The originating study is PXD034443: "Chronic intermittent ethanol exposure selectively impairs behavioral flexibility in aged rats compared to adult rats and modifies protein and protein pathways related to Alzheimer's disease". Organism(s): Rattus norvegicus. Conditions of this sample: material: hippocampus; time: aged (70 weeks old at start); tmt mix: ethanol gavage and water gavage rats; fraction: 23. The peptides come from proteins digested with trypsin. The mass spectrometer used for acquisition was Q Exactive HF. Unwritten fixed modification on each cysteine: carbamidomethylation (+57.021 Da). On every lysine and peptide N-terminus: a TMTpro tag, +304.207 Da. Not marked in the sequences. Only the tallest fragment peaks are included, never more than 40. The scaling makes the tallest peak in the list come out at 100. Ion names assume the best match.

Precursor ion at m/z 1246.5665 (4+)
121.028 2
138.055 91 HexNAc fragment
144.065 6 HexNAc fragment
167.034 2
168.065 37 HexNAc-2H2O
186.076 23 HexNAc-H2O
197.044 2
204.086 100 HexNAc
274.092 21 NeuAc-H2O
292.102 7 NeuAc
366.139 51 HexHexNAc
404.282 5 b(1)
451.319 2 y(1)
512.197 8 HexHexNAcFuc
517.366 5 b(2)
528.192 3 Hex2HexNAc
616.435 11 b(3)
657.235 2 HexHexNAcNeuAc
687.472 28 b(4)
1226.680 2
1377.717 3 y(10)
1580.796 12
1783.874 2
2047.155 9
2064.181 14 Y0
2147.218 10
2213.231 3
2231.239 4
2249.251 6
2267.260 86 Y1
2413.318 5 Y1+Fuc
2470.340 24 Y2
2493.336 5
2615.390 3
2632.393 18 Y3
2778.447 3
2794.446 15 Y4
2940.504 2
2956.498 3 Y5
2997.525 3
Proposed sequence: VLVAPPSEEAN[Glycan:HexNAc6Hex6Fuc1NeuAc2]TTK
Certainty: highly likely, 90%
Close rivals: n/a
Molecular formula: C191[13C]14H338N26[15N]4O109; Theoretical neutral mass: 4982.2179 Da; Share of listed intensity explained: 89%; Precursor neutral mass: 4982.237 Da; Order not shown by the fragments: P5-T13